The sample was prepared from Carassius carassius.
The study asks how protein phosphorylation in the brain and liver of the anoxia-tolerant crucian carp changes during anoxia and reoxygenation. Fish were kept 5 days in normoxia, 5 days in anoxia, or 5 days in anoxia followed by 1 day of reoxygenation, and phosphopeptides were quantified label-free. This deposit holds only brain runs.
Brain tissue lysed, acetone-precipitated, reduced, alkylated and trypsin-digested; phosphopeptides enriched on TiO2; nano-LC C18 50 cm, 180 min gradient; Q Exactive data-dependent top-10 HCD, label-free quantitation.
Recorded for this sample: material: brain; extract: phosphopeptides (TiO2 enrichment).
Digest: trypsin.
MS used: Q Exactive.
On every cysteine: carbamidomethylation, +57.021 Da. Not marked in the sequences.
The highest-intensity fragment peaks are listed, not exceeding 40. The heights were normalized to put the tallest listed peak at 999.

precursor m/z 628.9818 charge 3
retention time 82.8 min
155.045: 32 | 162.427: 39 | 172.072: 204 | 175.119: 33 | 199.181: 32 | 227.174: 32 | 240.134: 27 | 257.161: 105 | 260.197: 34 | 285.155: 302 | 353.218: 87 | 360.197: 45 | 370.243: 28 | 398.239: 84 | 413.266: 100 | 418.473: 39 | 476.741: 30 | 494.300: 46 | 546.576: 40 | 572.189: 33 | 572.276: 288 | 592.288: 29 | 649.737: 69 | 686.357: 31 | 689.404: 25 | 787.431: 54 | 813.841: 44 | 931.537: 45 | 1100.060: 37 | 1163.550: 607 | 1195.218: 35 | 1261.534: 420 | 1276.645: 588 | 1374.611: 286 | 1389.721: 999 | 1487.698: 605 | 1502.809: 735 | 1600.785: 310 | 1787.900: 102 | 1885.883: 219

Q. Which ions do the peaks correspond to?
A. y13-H3PO4 at 1389.721; y14-H3PO4 at 1502.809; y11-H3PO4 at 1163.550; y13 at 1487.698; y12-H3PO4 at 1276.645; y11 at 1261.534; y14 at 1600.785; b3 at 285.155; y5 at 572.276; y12 at 1374.611; b2 at 172.072; a3 at 257.161; b4 at 398.239; b5-NH3 at 494.300; y3 at 360.197; y1 at 175.119; internal II-CO at 199.181; internal II at 227.174; b2-NH3 at 155.045; a4 at 370.243

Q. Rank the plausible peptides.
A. GNIILLPDRGPS[Phospho]PDNAR (confidence 0.99)

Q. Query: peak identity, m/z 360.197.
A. The m/z 360.197 peak is y3, meaning the last 3 residues (NAR), charge 1+.